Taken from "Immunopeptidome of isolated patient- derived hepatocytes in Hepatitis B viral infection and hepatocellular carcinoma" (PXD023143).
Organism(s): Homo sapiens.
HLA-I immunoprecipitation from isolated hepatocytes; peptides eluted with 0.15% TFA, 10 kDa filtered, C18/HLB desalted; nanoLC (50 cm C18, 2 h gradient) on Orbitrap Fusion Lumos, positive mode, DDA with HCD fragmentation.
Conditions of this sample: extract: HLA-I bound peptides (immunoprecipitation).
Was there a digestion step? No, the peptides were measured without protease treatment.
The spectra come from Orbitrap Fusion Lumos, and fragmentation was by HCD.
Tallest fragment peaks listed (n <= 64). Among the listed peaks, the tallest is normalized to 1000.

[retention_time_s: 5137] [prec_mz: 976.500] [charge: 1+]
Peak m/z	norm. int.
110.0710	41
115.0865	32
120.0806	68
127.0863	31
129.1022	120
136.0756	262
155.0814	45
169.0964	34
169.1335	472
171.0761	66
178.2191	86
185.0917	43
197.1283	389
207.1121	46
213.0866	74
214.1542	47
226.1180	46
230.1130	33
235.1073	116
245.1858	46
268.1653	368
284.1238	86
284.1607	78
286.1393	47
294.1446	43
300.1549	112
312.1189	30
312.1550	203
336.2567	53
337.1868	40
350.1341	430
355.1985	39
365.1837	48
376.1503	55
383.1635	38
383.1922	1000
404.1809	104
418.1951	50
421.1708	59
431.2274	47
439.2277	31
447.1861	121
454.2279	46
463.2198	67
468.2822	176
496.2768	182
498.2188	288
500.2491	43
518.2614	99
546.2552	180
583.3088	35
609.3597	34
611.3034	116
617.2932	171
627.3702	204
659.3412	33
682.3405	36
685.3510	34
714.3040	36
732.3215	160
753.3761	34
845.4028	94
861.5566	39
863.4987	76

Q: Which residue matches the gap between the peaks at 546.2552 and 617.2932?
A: The difference is 71.0380, which corresponds to alanine (A), residue mass 71.0371.

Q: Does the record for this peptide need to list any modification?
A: No modification to report.

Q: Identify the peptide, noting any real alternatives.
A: YADPVADLL
P(correct): 99%

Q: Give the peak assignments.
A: 136.0756 -> Y immonium | 207.1121 -> a2+ | 235.1073 -> b2+ | 245.1858 -> y2+ | 268.1653 -> int PVA | 284.1238 -> int ADP | 286.1393 -> int VAD | 300.1549 -> int ADL | 312.1550 -> int DPV | 350.1341 -> b3+ | 383.1922 -> int ADPV | 447.1861 -> b4+ | 496.2768 -> int PVADL | 518.2614 -> a5+ | 546.2552 -> b5+ | 609.3597 -> y6-H2O+ | 617.2932 -> b6+ | 627.3702 -> y6+ | 714.3040 -> b7-H2O+ | 732.3215 -> b7+ | 845.4028 -> b8+